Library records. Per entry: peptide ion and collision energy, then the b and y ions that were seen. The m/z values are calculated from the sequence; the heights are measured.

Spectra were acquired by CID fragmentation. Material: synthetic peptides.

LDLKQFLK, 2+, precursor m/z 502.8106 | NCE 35
147.113 20 y1
229.118 50 b2
260.197 30 y2
332.213 20 y5 2+
342.202 10 b3
388.755 999 y6 2+
407.265 70 y3
446.269 150 y7 2+
470.297 20 b4
535.324 140 y4
598.356 20 b5
663.419 120 y5
745.424 50 b6
776.503 130 y6
858.508 90 b7
891.530 30 y7

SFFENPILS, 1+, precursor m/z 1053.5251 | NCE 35
429.271 170 y4
543.314 30 y5
625.262 60 b5
672.356 10 y6
722.314 10 b6
819.425 40 y7
835.398 190 b7
948.483 999 b8

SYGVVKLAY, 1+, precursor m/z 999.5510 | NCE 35
308.124 20 b3
407.193 60 b4
494.297 100 y4
506.261 100 b5
593.366 50 y5
634.356 60 b6
747.440 669 b7
749.456 40 y7
818.477 999 b8

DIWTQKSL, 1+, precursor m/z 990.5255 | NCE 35
347.229 100 y3
415.198 200 b3
475.287 60 y4
516.245 310 b4
576.335 160 y5
644.304 210 b5
762.414 240 y6
772.399 100 b6
859.431 999 b7
875.499 240 y7

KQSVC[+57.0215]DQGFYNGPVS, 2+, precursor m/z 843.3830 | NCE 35
257.161 10 b2
302.171 70 y3
359.193 120 y4
443.261 80 b4
473.235 160 y5
603.292 100 b5
607.269 20 b10 2+
636.299 300 y6
692.801 60 b12 2+
718.319 450 b6
741.328 100 b13 2+
783.367 220 y7
790.862 999 b14 2+
846.377 40 b7
903.399 130 b8
968.447 190 y9
1050.467 500 b9
1083.474 100 y10
1213.531 549 b10
1243.505 220 y11
1327.574 330 b11
1342.573 50 y12
1384.595 180 b12
1429.605 50 y13

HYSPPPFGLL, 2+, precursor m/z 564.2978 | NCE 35
245.186 30 y2
302.207 20 y3
388.162 30 b3
442.208 140 b8 2+
485.214 50 b4
498.751 999 b9 2+
546.329 70 y5
582.267 20 b5
740.434 40 y7
826.388 60 b7
827.466 30 y8
883.410 140 b8
996.494 30 b9

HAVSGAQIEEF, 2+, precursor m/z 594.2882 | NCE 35
262.135 20 b6 2+
295.129 90 y2
308.172 30 b3
382.706 80 b8 2+
395.204 20 b4
424.171 120 y3
447.227 270 b9 2+
452.225 10 b5
511.749 999 b10 2+
523.262 80 b6
537.255 130 y4
651.321 230 b7
665.314 50 y5
764.405 400 b8
793.373 20 y7
880.405 60 y8
893.448 410 b9
1022.490 260 b10

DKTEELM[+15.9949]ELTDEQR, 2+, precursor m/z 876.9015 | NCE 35
303.178 280 y2
345.177 80 b3
432.220 679 y3
445.714 240 y7 2+
474.219 120 b4
519.232 40 y8 2+
547.247 440 y4
575.774 40 y9 2+
603.262 559 b5
603.782 320 b10 2+
640.295 40 y10 2+
648.295 919 y5
661.295 80 b11 2+
704.817 80 y11 2+
716.346 280 b6
725.816 120 b12 2+
755.341 80 y12 2+
761.379 599 y6
789.846 80 b13 2+
819.388 999 y13 2+
863.382 120 b7
890.421 559 y7
992.424 240 b8
1037.457 599 y8
1105.508 320 b9
1150.541 999 y9
1206.556 200 b10
1279.583 360 y10
1321.583 559 b11
1408.626 280 y11
1450.625 200 b12
1509.674 160 y12
1578.684 120 b13

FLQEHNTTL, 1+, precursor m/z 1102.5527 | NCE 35
389.218 20 b3
518.261 40 b4
585.299 390 y5
655.320 569 b5
714.342 130 y6
769.363 949 b6
842.400 250 y7
870.410 879 b7
955.484 40 y8
971.458 999 b8

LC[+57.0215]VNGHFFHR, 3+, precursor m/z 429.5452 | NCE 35
175.119 30 y1
312.178 20 y2
372.190 30 y5 2+
373.190 20 b3
414.695 10 b7 2+
457.723 90 y7 2+
459.246 70 y3
507.257 450 y8 2+
556.758 20 b9 2+
587.272 999 y9 2+
606.315 90 y4
681.314 10 b6
800.395 10 y6